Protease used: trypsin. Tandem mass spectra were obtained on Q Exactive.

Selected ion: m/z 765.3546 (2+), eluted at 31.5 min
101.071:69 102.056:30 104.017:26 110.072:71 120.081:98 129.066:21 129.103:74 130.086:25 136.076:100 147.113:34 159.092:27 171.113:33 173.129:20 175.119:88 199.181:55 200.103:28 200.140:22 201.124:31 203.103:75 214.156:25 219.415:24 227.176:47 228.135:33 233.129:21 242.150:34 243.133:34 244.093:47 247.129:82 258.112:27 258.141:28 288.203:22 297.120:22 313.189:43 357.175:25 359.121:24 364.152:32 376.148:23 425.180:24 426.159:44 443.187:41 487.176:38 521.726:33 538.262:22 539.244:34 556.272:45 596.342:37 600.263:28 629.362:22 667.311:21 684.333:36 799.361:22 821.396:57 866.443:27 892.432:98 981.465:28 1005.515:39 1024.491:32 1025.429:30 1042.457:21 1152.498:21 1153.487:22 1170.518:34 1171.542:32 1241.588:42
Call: QANEIQDNEQILD
P(correct): 0.99
PTMs: none | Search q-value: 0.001 | Order taken from the database: Q1-A2, N3-E4, N8-E9, L12-D13
Fragment ions:
101.071 69 a1
102.056 30 imm(E)
104.017 26 n/a
110.072 71 n/a
120.081 98 n/a
129.066 21 n/a
129.103 74 n/a
130.086 25 n/a
136.076 100 n/a
147.113 34 n/a
159.092 27 n/a
171.113 33 n/a
173.129 20 n/a
175.119 88 n/a
199.181 55 n/a
200.103 28 b2
200.140 22 n/a
201.124 31 n/a
203.103 75 n/a
214.156 25 n/a
219.415 24 n/a
227.176 47 n/a
228.135 33 n/a
233.129 21 n/a
242.150 34 n/a
243.133 34 n/a
244.093 47 n/a
247.129 82 y2
258.112 27 n/a
258.141 28 n/a
288.203 22 n/a
297.120 22 b3-NH3
313.189 43 n/a
357.175 25 int NEI
359.121 24 int DNE
364.152 32 n/a
376.148 23 n/a
425.180 24 b4-H2O
426.159 44 b4-NH3
443.187 41 b4
487.176 38 int QDNE
521.726 33 n/a
538.262 22 b5-H2O
539.244 34 b5-NH3
556.272 45 b5
596.342 37 n/a
600.263 28 n/a
629.362 22 n/a
667.311 21 b6-NH3
684.333 36 b6
799.361 22 b7
821.396 57 n/a
866.443 27 n/a
892.432 98 n/a
981.465 28 n/a
1005.515 39 n/a
1024.491 32 n/a
1025.429 30 b9-NH3
1042.457 21 b9
1152.498 21 b10-H2O
1153.487 22 b10-NH3
1170.518 34 b10
1171.542 32 n/a
1241.588 42 n/a